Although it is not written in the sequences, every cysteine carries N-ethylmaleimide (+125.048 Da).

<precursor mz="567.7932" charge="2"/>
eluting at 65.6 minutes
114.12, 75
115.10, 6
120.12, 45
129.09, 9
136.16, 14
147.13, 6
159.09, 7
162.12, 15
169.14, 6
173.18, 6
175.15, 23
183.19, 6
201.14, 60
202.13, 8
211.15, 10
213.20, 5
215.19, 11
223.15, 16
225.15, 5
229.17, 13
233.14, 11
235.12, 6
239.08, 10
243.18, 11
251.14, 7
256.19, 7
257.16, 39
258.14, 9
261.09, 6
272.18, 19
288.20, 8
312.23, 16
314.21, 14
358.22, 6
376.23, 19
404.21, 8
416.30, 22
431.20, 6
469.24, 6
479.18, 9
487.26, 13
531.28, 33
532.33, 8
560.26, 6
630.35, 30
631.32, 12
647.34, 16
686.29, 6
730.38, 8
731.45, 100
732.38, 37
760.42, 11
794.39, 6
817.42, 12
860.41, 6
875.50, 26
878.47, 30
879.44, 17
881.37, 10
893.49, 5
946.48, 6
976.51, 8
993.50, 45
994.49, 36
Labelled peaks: 147.13 is y1 +K | 731.45 is y6 | 878.47 is y7 +F | 129.09 is b2 +AG | 257.16 is b3 +K | 404.21 is b4 +F | 647.34 is b6 +KD | 860.41 is y7-H2O | 239.08 is b3-H2O | 630.35 is b6-NH3 | 229.17 is a3 | 376.23 is a4 | 120.12 is Imm-F | 631.32 is b6-NH3 13C | 732.38 is y6 13C | 879.44 is y7 13C
Peptide candidates:
#1 AGKFKDDPEK (80%)
Precursor neutral mass: 1133.572 Da

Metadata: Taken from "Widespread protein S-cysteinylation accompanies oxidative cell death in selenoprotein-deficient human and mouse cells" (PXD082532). Species in the dataset: Homo sapiens and Mus musculus. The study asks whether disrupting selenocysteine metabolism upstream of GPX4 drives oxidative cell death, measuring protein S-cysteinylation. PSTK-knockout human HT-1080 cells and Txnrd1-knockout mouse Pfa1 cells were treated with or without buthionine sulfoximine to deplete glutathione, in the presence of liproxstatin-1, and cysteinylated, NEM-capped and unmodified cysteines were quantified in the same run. Recorded for this sample: extract: in-gel tryptic digest. Proteins were subjected to digestion with trypsin. Fragmentation by HCD; spectra measured on Orbitrap Fusion Lumos. MS2 resolution: low (0.5 m/z tolerance).